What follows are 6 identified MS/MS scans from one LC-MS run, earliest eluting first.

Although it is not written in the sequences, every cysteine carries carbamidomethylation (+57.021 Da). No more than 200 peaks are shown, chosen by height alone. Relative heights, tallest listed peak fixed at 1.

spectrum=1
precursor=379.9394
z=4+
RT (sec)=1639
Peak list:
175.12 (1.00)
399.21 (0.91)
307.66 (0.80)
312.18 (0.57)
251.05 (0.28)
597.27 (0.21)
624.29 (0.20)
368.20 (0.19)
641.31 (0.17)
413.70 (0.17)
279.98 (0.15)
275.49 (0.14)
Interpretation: GRREDYVGGQSHR
How sure: very likely, 90%
Modifications: none
Formula: C61H97N25O21
Monoisotopic mass: 1515.7291 Da
Bonds covered: 5 of 12
Taxon: Homo sapiens
Ions assigned: 175.12 = y1, 312.18 = y2, 399.21 = y3, 641.31 = y6, 307.66 = b5++, 597.27 = b5-NH3

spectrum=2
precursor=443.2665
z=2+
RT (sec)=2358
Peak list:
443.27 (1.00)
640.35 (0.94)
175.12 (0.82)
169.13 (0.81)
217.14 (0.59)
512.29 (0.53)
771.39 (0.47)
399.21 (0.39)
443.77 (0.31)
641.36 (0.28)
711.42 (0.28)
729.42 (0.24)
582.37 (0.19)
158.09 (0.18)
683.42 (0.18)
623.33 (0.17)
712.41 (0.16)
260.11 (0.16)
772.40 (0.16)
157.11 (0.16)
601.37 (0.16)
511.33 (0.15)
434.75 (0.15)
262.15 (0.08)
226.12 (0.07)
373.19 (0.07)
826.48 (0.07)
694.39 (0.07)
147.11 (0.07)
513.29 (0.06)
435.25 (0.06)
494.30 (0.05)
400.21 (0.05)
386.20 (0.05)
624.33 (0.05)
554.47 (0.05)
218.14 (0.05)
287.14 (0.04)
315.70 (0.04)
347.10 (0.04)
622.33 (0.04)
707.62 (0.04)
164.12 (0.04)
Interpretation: RQLLAER
How sure: near certain, 99%
Modifications: none
Formula: C37H68N14O11
Monoisotopic mass: 884.5192 Da
Bonds covered: 5 of 6
Ions assigned: 175.12 = y1, 601.37 = y5, 729.42 = y6, 511.33 = b4, 582.37 = b5, 711.42 = b6, 157.11 = y1-H2O, 158.09 = y1-NH3, 287.14 = y2-NH3, 494.30 = b4-NH3, 694.39 = b6-NH3, 683.42 = a6, 434.75 = precursor-NH3++, 443.27 = precursor++, 435.25 = precursor-NH3++ isotope, 443.77 = precursor++ isotope

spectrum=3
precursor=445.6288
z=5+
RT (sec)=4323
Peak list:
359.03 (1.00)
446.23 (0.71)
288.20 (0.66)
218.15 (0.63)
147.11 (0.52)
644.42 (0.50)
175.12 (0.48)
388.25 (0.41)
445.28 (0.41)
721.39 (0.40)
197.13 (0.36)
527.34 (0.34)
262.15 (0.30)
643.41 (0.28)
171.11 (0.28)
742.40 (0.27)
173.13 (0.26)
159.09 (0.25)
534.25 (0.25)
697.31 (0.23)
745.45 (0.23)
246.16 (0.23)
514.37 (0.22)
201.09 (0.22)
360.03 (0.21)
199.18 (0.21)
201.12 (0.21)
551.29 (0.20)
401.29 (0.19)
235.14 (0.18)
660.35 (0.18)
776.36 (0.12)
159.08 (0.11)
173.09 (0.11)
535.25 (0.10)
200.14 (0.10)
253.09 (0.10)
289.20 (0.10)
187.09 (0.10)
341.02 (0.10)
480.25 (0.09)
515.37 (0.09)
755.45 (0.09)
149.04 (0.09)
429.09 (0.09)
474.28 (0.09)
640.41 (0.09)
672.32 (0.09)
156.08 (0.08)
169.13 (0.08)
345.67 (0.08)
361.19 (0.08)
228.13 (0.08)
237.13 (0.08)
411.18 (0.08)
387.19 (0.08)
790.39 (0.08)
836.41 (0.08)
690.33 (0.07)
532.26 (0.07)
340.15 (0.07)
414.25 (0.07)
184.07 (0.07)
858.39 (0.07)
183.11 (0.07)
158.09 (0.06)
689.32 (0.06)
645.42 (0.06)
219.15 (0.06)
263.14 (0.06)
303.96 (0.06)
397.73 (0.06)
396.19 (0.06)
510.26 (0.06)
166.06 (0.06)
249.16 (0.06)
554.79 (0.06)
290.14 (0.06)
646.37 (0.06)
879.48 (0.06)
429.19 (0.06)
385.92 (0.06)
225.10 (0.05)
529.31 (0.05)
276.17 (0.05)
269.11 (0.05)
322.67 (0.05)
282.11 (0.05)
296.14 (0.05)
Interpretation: TGISHGHTVYVVHDGFEGLAK
How sure: very likely, 90%
Modifications: none
Formula: C100H150N28O30
Monoisotopic mass: 2223.1073 Da
Bonds covered: 8 of 20
Taxon: Homo sapiens
Ions assigned: 147.11 = y1, 218.15 = y2, 388.25 = y4, 721.39 = y7, 361.19 = y7++, 836.41 = y8, 159.08 = b2, 690.33 = b7, 345.67 = b7++, 396.19 = b8++, 200.14 = y2-H2O, 201.12 = y2-NH3, 646.37 = y6-H2O, 672.32 = b7-H2O, 387.19 = b8-H2O++, 296.14 = GHT internal, 219.15 = y2 isotope

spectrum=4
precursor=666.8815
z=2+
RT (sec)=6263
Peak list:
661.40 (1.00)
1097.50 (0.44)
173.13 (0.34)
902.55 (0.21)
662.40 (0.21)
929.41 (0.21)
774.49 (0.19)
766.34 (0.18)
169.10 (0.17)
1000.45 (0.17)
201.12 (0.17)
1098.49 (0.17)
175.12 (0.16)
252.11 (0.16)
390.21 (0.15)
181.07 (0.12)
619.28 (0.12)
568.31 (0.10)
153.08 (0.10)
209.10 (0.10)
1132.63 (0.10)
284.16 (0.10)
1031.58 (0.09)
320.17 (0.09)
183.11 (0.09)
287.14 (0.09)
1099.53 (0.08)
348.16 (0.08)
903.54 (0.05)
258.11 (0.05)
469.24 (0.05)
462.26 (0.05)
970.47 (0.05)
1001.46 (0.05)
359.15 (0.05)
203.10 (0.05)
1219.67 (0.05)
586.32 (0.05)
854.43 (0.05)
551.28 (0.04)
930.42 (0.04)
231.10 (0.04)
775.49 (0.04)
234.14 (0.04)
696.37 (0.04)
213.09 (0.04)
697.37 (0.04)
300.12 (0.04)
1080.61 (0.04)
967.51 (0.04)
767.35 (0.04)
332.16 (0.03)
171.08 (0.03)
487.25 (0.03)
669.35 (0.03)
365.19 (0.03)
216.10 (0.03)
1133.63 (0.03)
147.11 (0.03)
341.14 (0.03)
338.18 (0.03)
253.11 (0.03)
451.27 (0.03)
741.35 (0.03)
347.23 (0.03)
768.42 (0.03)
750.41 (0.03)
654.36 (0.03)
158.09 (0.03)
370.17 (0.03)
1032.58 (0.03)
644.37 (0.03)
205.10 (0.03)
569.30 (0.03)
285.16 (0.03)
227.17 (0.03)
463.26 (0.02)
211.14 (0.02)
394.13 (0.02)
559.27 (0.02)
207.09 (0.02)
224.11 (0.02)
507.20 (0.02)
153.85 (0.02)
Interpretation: LSTEQIPILYR
How sure: near certain, 99%
Modifications: none
Formula: C61H101N15O18
Monoisotopic mass: 1331.7449 Da
Bonds covered: 9 of 10
Taxon: Homo sapiens
Ions assigned: 175.12 = y1, 338.18 = y2, 451.27 = y3, 661.40 = y5, 774.49 = y6, 902.55 = y7, 1031.58 = y8, 1132.63 = y9, 1219.67 = y10, 201.12 = b2, 559.27 = b5, 158.09 = y1-NH3, 320.17 = y2-H2O, 644.37 = y5-NH3, 183.11 = b2-H2O, 284.16 = b3-H2O, 173.13 = a2, 203.10 = TE-CO internal, 211.14 = IP internal, 213.09 = TE-H2O internal, 227.17 = IL internal, 231.10 = TE internal, 258.11 = EQ internal, 341.14 = TEQ-H2O internal, 359.15 = TEQ internal, 662.40 = y5 isotope, 775.49 = y6 isotope, 1032.58 = y8 isotope, 1133.63 = y9 isotope

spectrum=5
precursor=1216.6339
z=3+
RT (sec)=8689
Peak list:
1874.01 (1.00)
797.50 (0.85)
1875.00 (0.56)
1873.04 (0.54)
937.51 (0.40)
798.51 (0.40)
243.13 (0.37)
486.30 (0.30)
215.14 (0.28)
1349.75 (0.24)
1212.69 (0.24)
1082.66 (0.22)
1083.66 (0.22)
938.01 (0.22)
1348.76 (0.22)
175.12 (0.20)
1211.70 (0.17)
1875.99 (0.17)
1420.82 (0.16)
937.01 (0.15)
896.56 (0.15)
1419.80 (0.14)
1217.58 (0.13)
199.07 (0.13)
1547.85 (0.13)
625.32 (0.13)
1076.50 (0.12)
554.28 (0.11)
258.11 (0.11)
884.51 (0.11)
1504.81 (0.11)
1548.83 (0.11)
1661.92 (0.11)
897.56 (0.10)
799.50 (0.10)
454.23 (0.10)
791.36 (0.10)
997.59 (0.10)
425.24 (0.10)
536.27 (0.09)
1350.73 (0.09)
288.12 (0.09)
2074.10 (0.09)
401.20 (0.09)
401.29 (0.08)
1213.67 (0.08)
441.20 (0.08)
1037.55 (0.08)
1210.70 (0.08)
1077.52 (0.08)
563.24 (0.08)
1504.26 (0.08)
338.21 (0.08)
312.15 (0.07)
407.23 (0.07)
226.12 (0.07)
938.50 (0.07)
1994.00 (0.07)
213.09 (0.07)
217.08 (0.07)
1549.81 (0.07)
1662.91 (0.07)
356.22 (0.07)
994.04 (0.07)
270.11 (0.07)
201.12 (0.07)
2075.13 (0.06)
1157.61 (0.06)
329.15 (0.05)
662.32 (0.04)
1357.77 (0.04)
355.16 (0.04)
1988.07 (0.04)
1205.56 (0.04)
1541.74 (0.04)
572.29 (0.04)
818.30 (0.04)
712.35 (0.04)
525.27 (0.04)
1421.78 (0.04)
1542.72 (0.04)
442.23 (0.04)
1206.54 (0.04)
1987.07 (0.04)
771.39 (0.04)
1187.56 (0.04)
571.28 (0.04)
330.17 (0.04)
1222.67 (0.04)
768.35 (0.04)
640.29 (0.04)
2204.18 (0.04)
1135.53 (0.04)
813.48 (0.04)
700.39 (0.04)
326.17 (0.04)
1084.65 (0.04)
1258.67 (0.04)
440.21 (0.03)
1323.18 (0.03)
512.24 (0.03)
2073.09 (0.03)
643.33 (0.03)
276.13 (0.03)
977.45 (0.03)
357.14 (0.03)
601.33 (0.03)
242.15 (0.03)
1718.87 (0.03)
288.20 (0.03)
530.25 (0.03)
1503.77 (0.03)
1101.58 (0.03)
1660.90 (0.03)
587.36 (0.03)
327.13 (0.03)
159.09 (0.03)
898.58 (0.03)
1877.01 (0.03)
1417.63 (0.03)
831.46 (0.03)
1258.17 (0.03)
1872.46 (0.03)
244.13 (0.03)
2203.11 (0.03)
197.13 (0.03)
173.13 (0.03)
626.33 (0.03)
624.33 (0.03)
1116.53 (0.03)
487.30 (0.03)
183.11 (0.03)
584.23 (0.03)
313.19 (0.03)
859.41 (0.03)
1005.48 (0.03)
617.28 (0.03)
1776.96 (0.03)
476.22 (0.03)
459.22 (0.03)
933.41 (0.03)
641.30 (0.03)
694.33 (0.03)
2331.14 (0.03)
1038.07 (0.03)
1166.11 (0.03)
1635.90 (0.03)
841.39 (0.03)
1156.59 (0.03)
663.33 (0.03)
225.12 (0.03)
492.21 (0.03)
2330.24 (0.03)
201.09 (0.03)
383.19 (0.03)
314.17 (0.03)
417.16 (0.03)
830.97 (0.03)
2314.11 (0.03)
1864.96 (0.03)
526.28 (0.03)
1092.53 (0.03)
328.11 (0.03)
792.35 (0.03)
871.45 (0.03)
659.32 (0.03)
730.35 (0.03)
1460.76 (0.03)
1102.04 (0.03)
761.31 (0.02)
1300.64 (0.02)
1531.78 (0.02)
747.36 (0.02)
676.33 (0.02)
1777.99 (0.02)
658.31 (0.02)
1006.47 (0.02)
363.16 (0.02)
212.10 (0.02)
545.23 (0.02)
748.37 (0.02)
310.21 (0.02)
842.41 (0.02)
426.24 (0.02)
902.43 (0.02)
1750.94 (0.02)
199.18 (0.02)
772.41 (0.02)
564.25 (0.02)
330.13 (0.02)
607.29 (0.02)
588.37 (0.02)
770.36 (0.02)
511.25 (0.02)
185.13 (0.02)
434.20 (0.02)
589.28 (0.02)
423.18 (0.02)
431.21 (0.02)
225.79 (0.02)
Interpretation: ELLSEASFQEALQESIPDIQAHEWVPLWLLR
How sure: near certain, 99%
Modifications: none
Formula: C168H255N41O50
Monoisotopic mass: 3646.8671 Da
Bonds covered: 23 of 30
Taxon: Homo sapiens
Ions assigned: 175.12 = y1, 288.20 = y2, 401.29 = y3, 587.36 = y4, 797.50 = y6, 896.56 = y7, 1082.66 = y8, 1211.70 = y9, 1348.76 = y10, 1419.80 = y11, 1547.85 = y12, 1660.90 = y13, 830.97 = y13++, 1873.04 = y15, 937.01 = y15++, 2073.09 = y17, 1101.58 = y18++, 2330.24 = y19, 243.13 = b2, 356.22 = b3, 572.29 = b5, 643.33 = b6, 730.35 = b7, 1005.48 = b9, 1205.56 = b11, 1156.59 = y19-H2O++, 1750.94 = y30-H2O++, 225.12 = b2-H2O, 338.21 = b3-H2O, 425.24 = b4-H2O, 554.28 = b5-H2O, 625.32 = b6-H2O, 712.35 = b7-H2O, 859.41 = b8-H2O, 1116.53 = b10-H2O, 1187.56 = b11-H2O, 1300.64 = b12-H2O, 215.14 = a2, 270.11 = SEA-H2O internal, 288.12 = SEA internal, 310.21 = VPL internal, 312.15 = LSE-H2O internal, 313.19 = ALQ internal, 314.17 = EAL internal, 326.17 = IPD internal, 329.15 = QEA internal, 330.17 = LSE internal, 363.16 = SFQ internal, 401.20 = LSEA internal, 434.20 = ASFQ internal, 442.23 = QEAL internal, 454.23 = PDIQ internal, 476.22 = FQEA internal, 492.21 = SFQE internal, 525.27 = PDIQA internal, 662.32 = PDIQAH internal, 159.09 = immonium W, 244.13 = b2 isotope, 588.37 = y4 isotope, 626.33 = b6-H2O isotope, 663.33 = PDIQAH internal isotope, 798.51 = y6 isotope, 831.46 = y13++ isotope, 897.56 = y7 isotope, 1083.66 = y8 isotope

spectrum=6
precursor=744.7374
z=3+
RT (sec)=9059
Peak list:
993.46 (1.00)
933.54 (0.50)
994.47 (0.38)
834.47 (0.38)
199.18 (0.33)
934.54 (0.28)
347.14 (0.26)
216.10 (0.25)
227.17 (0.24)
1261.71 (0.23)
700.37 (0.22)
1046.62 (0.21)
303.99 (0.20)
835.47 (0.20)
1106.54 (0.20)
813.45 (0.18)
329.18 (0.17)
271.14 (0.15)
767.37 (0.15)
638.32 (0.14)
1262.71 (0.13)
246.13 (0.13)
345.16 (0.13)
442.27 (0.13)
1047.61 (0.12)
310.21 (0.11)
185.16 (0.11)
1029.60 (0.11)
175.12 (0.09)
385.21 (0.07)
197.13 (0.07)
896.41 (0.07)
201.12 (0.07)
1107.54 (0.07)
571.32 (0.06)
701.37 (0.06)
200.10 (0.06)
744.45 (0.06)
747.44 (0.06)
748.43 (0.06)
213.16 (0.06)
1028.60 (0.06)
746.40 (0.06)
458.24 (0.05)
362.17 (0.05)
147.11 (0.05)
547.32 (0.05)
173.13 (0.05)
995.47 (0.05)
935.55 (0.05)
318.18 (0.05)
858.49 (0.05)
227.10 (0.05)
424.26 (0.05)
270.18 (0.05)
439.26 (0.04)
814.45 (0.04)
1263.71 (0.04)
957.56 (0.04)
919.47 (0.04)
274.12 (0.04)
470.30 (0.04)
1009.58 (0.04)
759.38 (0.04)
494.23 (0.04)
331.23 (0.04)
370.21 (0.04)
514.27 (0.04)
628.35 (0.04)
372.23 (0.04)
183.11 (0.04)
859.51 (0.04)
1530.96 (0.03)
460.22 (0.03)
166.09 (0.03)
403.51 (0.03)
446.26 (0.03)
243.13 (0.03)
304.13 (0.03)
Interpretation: CLALLELLTVLPEEFQTSR
How sure: near certain, 99%
Modifications: only the fixed ones
Formula: C100H166N24O31S
Monoisotopic mass: 2231.1872 Da
Bonds covered: 13 of 18
Taxon: Homo sapiens
Ions assigned: 175.12 = y1, 246.13 = y4++, 638.32 = y5, 767.37 = y6, 896.41 = y7, 993.46 = y8, 1106.54 = y9, 274.12 = b2, 345.16 = b3, 458.24 = b4, 571.32 = b5, 700.37 = b6, 813.45 = b7, 1009.58 = b9-H2O, 310.21 = VLP internal, 701.37 = b6 isotope, 814.45 = b7 isotope, 994.47 = y8 isotope, 995.47 = y8 2nd isotope, 1107.54 = y9 isotope

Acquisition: Sample origin: Homo sapiens. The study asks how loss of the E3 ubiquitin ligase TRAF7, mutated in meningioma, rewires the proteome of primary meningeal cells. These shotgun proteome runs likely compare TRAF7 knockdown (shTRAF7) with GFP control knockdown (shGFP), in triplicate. Experimental condition: material: primary meningeal cells; extract: tryptic digest, total proteome. Protease: trypsin. MS/MS acquired on Q Exactive HF.